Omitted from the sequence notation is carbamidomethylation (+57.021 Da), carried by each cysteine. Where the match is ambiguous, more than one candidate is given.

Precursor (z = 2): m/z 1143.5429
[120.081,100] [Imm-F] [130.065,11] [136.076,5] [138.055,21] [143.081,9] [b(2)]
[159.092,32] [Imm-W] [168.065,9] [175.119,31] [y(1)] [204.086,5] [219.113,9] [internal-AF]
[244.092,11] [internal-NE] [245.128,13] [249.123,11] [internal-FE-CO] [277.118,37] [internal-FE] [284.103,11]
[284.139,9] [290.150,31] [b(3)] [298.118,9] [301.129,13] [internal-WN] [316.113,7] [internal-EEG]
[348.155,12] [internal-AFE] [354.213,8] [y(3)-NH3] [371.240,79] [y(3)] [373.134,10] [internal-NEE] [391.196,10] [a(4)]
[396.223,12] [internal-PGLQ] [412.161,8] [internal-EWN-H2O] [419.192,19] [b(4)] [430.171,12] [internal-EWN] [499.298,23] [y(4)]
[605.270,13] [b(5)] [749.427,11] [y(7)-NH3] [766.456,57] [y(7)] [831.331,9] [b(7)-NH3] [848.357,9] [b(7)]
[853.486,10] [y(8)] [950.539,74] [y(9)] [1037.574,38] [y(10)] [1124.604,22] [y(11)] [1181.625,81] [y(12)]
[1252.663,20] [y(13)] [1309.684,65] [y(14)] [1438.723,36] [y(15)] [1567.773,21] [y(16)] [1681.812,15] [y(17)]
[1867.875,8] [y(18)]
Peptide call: AAFEWNEEGAGSSPSPGLQPVR - very high, 99%
Elemental formula: C100H148N28O34
Monoisotopic mass: 2285.0713 Da
Mass error: -0.0 ppm
Bond coverage: 17 of 21
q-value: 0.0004
Taxon: Mus musculus

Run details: Species: Mus musculus. The sample: strain: CD1; material: plasma; extract: heparin-bound fraction; health: normal pancreas. The digest was prepared with trypsin. Tandem mass spectra were obtained on Q Exactive.